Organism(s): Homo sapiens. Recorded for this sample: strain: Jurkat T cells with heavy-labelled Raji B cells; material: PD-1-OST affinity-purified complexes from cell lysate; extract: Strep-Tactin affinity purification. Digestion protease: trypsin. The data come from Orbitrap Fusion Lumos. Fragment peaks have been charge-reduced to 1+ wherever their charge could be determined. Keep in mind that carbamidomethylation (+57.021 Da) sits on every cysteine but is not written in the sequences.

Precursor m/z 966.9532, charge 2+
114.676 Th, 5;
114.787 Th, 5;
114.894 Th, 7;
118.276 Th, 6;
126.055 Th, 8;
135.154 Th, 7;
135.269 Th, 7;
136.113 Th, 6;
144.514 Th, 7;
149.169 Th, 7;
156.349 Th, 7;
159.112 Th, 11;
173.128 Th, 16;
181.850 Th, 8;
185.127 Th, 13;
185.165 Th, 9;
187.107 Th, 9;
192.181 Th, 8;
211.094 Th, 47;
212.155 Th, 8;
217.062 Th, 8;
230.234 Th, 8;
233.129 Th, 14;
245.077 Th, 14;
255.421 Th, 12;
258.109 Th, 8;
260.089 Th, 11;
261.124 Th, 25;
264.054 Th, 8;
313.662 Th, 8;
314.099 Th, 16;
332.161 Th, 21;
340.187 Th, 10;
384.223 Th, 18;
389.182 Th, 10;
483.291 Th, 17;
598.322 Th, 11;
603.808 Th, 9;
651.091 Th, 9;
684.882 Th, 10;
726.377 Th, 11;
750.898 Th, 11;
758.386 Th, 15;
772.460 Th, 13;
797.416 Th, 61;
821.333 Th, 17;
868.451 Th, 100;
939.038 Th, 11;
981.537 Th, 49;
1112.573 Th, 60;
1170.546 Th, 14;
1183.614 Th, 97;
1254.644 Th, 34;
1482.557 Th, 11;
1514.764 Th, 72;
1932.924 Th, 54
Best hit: DESSPYAAMLAAQDVAQR[Label:13C(6)15N(4)]
How sure: 99%
Mods: a heavy SILAC label on R18; Mass error: -0.2 ppm; Explained intensity: 60%; Protein match: Small ribosomal subunit protein uS11 (RPS14, P62263); Species: Homo sapiens; Measured neutral mass: 1931.892 Da
What each peak is:
114.676 Th, 5 = unknown;
114.787 Th, 5 = unknown;
114.894 Th, 7 = unknown;
118.276 Th, 6 = unknown;
126.055 Th, 8 = unknown;
135.154 Th, 7 = unknown;
135.269 Th, 7 = unknown;
136.113 Th, 6 = unknown;
144.514 Th, 7 = unknown;
149.169 Th, 7 = unknown;
156.349 Th, 7 = unknown;
159.112 Th, 11 = unknown;
173.128 Th, 16 = unknown;
181.850 Th, 8 = unknown;
185.127 Th, 13 = y1;
185.165 Th, 9 = unknown;
187.107 Th, 9 = unknown;
192.181 Th, 8 = unknown;
211.094 Th, 47 = unknown;
212.155 Th, 8 = unknown;
217.062 Th, 8 = unknown;
230.234 Th, 8 = unknown;
233.129 Th, 14 = int. PY-28;
245.077 Th, 14 = b2;
255.421 Th, 12 = unknown;
258.109 Th, 8 = unknown;
260.089 Th, 11 = unknown;
261.124 Th, 25 = int. PY;
264.054 Th, 8 = unknown;
313.662 Th, 8 = unknown;
314.099 Th, 16 = b3-18;
332.161 Th, 21 = int. PYA;
340.187 Th, 10 = unknown;
384.223 Th, 18 = y3;
389.182 Th, 10 = unknown;
483.291 Th, 17 = y4;
598.322 Th, 11 = y5;
603.808 Th, 9 = unknown;
651.091 Th, 9 = unknown;
684.882 Th, 10 = unknown;
726.377 Th, 11 = y6;
750.898 Th, 11 = unknown;
758.386 Th, 15 = unknown;
772.460 Th, 13 = unknown;
797.416 Th, 61 = y7;
821.333 Th, 17 = b8;
868.451 Th, 100 = y8;
939.038 Th, 11 = unknown;
981.537 Th, 49 = y9;
1112.573 Th, 60 = y10;
1170.546 Th, 14 = unknown;
1183.614 Th, 97 = y11;
1254.644 Th, 34 = y12;
1482.557 Th, 11 = unknown;
1514.764 Th, 72 = y14;
1932.924 Th, 54 = unknown